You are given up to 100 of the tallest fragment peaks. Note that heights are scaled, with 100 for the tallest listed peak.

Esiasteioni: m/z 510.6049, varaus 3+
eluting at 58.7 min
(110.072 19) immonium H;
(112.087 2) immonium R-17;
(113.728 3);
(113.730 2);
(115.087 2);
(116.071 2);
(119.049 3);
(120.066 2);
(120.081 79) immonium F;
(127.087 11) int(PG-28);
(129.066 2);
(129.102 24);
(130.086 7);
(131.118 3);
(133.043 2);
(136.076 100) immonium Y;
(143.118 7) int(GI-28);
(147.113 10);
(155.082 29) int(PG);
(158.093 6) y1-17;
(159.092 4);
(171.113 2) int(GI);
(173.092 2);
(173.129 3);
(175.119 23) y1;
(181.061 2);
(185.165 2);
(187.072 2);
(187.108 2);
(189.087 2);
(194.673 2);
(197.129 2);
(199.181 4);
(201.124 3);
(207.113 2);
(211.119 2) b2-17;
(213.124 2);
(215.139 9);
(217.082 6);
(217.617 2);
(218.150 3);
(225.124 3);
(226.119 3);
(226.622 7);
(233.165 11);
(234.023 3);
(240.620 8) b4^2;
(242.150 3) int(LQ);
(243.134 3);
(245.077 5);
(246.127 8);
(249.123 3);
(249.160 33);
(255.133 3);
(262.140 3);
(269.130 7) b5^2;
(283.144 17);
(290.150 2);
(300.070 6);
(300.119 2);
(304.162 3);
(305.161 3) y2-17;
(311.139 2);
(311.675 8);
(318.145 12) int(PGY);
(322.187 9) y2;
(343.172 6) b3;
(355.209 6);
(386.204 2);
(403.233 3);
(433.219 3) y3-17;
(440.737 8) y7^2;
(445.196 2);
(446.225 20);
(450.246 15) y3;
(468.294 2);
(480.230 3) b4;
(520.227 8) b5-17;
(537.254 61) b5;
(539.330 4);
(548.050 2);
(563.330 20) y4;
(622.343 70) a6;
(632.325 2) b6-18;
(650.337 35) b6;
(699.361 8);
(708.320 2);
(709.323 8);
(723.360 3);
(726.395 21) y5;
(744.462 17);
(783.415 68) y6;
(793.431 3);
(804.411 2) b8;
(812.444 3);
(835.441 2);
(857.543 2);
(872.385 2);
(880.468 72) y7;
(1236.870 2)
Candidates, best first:
* ARDHGIPGYLQFR (near certain)
Chemical formula: C69H104N22O18 | Mass error: +1.9 ppm | Cleavages seen: 10 of 12 | Residues whose order the peaks leave open: A1-D3

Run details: Proteins were digested with trypsin. For these measurements the instrument was Q Exactive.